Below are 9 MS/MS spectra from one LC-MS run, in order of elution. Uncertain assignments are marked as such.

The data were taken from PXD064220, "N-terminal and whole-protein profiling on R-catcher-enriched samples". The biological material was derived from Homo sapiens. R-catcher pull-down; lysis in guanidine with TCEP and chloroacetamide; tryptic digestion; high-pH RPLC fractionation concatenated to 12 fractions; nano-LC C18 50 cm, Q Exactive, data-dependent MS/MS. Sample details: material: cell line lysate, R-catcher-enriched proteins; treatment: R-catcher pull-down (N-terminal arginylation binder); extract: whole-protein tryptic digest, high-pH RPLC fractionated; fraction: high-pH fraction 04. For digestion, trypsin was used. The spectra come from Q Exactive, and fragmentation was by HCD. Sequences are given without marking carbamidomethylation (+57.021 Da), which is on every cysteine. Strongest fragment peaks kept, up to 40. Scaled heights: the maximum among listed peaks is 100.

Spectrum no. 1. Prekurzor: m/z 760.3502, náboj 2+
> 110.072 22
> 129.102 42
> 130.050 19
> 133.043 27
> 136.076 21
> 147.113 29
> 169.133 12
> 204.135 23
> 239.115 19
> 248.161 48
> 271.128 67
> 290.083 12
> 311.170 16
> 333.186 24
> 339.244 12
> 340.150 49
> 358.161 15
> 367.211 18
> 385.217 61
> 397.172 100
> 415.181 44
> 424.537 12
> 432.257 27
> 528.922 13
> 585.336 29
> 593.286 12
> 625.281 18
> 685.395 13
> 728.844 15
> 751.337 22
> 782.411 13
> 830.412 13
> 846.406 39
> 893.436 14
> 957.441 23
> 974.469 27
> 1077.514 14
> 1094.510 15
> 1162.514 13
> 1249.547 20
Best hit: [+27.9949]-LESGMQNM[+15.9949]SIHTK
Probability: 0.90
Chemical formula: C61H102N18O23S2; Calculated mass: 1518.6807 Da; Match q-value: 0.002; Neutral mass: 1518.686 Da
Fragment assignments: Imm-H at 110.072 | y1-H2O at 129.102 | y1 at 147.113 | int HT at 239.115 | y2 at 248.161 | b2 at 271.128 | b3-H2O at 340.150 | b3 at 358.161 | y3-H2O at 367.211 | y3 at 385.217 | b4-H2O at 397.172 | b4 at 415.181 | y5 at 585.336 | y11-CH4SO^2 at 593.286 | y11^2 at 625.281 | p-H2O^2 at 751.337 | y7-CH4SO at 782.411 | y7 at 846.406 | y8-NH3 at 957.441 | y8 at 974.469 | y10 at 1162.514 | y11 at 1249.547

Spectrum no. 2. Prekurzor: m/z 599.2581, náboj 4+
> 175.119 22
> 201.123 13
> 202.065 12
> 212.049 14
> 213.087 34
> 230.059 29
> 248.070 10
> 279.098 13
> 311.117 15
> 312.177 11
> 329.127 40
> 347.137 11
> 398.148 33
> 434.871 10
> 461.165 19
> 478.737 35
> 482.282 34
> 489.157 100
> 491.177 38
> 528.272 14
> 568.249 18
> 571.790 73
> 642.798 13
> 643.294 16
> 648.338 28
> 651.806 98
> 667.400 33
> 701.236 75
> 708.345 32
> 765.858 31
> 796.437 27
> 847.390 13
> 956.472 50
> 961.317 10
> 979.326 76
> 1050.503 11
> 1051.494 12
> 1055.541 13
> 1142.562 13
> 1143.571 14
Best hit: unassigned
Neutral mass: 2393.003 Da

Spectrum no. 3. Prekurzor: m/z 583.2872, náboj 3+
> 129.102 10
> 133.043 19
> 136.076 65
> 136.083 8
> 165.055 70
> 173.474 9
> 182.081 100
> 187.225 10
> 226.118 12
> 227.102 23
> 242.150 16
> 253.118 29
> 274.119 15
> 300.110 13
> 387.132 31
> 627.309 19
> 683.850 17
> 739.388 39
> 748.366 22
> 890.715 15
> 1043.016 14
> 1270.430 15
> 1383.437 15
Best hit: LQFHNVKPECLEAY
Probability: 0.90
Chemical formula: C79H118N20O23S; Calculated mass: 1746.8399 Da; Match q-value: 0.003; Neutral mass: 1746.840 Da
Fragment assignments: Imm-C(cam) at 133.043 | Imm-Y at 136.076 | y1 at 182.081 | int PE at 227.102 | b2 at 242.150 | y2 at 253.118 | int PEC at 387.132 | b10^2 at 627.309 | b11^2 at 683.850 | b6 at 739.388 | b12^2 at 748.366

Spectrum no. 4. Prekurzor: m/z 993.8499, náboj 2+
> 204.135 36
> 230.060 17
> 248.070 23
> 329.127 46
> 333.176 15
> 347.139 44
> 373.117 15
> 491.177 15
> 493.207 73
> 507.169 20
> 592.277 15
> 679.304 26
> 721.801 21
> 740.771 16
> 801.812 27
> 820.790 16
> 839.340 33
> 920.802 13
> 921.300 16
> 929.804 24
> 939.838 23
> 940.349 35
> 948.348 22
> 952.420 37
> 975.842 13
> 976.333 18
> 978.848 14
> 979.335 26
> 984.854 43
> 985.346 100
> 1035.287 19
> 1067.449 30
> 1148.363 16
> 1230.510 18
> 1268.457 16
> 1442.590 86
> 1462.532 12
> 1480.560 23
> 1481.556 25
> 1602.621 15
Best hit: CSVCPDYDLCSVCEGK and a calcium ion in place of two protons (+37.947 Da), position not fixed by the fragments
Probability: 0.90
Neutral mass: 1985.685 Da
Fragment assignments: y2 at 204.135 | b2-H2O at 230.060 | b2 at 248.070 | b3-H2O at 329.127 | y3 at 333.176 | b3 at 347.139 | y4 at 493.207 | b4 at 507.169 | y5 at 592.277 | y6 at 679.304 | y12^2 at 740.771 | y13^2 at 820.790 | y7 at 839.340 | y8 at 952.420 | p-H2O^2 at 984.854 | p-NH3^2 at 985.346 | b8 at 1035.287 | y9 at 1067.449 | b9 at 1148.363 | y10 at 1230.510 | y12-H2O at 1462.532

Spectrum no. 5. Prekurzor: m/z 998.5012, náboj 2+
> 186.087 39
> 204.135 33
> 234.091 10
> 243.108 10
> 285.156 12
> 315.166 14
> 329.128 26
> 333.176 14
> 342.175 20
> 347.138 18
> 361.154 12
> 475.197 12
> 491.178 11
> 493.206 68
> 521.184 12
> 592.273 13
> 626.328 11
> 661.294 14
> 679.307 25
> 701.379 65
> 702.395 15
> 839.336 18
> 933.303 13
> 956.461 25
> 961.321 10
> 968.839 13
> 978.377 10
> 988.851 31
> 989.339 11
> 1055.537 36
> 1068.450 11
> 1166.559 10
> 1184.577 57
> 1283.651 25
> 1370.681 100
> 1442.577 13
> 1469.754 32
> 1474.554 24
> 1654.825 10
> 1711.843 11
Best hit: GQVGGQVSVEVD[-18.0106]SAPGTDLAK
Probability: 0.70
Alternative assignments: GQVGGQVSVEVDS[-18.0106]APGTDLAK (0.15)
These differ only in where the modification sits.
Neutral mass: 1994.988 Da
Fragment assignments for the first candidate: b2 at 186.087 | int GGQ at 243.108 | b3 at 285.156 | int QVS at 315.166 | b4 at 342.175 | b7 at 626.328 | y7 at 701.379 | y10 at 956.461 | y11 at 1055.537 | y12-H2O at 1166.559 | y12 at 1184.577 | y13 at 1283.651 | y14 at 1370.681 | y15 at 1469.754 | y17 at 1654.825 | y18 at 1711.843

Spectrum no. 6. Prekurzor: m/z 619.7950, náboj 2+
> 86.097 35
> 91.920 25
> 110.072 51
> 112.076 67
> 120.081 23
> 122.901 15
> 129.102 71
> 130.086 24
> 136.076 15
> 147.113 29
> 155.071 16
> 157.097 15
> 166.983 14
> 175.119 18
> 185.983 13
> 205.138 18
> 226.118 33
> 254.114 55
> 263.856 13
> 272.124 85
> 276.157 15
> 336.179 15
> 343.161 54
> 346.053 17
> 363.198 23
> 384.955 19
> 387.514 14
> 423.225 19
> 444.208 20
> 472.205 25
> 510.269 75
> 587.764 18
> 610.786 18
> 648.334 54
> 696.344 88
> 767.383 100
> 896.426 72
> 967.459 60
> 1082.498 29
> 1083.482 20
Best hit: [+27.9949]-KDAEAWFTSR
Probability: 0.80
Alternative assignments: K[+27.9949]DAEAWFTSR (0.10)
These differ only in where the modification sits.
Neutral mass: 1237.575 Da
Fragment assignments for the first candidate: Imm-F at 120.081 | a1 at 129.102 | b1 at 157.097 | y1 at 175.119 | b2-H2O at 254.114 | b2 at 272.124 | b3 at 343.161 | y3 at 363.198 | a4 at 444.208 | b4 at 472.205 | y4 at 510.269 | p-H2O^2 at 610.786 | y5 at 696.344 | y6 at 767.383 | y7 at 896.426 | y8 at 967.459 | y9 at 1082.498

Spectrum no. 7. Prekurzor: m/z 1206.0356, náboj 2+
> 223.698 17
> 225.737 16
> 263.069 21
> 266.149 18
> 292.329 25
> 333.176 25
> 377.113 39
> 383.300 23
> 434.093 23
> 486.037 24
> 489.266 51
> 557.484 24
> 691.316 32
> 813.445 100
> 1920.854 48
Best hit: DM[+15.9949]NLTGCLESGGSEEPGGIGVGEK selected as M+2
Probability: 0.60
Neutral mass: 2410.057 Da (M+2 peak)
Fragment assignments: b2 at 263.069 | y3 at 333.176 | b3 at 377.113 | y5 at 489.266 | y9 at 813.445

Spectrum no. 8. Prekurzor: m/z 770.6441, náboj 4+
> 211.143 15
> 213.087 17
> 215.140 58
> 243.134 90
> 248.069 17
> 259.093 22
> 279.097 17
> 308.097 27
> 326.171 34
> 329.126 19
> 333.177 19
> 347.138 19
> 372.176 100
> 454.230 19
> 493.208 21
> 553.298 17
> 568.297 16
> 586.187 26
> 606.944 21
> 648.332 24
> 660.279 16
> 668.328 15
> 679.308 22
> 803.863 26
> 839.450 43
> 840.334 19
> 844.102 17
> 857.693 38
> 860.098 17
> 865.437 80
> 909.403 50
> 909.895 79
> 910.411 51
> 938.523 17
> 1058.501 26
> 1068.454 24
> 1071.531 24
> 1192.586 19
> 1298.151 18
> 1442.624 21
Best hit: IEEIPLDQVDIDKENEM[+15.9949]LVTVAHFHK selected as M+1
Probability: 0.85
Chemical formula: C136H216N34O45S; Calculated mass: 3077.5380 Da; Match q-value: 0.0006; Neutral mass: 3078.547 Da (M+1 peak)
Fragment assignments: a2 at 215.140 | b2 at 243.134 | int PLD at 326.171 | b3 at 372.176 | int PLDQ at 454.230 | int PLDQV at 553.298 | y4 at 568.297 | int PLDQVD at 668.328 | y7 at 839.450 | y22^3 at 865.437 | y8 at 938.523 | y20^2 at 1192.586

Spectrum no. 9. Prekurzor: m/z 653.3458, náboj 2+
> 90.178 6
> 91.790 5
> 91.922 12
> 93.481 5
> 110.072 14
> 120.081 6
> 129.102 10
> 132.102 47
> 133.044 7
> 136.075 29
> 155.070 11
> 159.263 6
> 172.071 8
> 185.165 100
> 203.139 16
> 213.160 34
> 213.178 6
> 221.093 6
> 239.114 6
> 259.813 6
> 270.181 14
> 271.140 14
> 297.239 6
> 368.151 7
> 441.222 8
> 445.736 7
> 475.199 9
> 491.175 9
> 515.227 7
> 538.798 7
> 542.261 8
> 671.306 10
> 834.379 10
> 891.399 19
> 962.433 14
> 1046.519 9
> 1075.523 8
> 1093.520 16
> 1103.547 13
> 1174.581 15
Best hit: LVGVFHTEYGAL
Probability: 0.70
Neutral mass: 1304.677 Da
Fragment assignments: Imm-H at 110.072 | Imm-F at 120.081 | y1 at 132.102 | Imm-Y at 136.075 | a2 at 185.165 | y2 at 203.139 | b2 at 213.160 | int YG at 221.093 | int HT at 239.114 | b3 at 270.181 | int GVFH at 441.222 | int FHTE at 515.227 | b9 at 1046.519 | y10-H2O at 1075.523 | y10 at 1093.520 | b10 at 1103.547 | b11 at 1174.581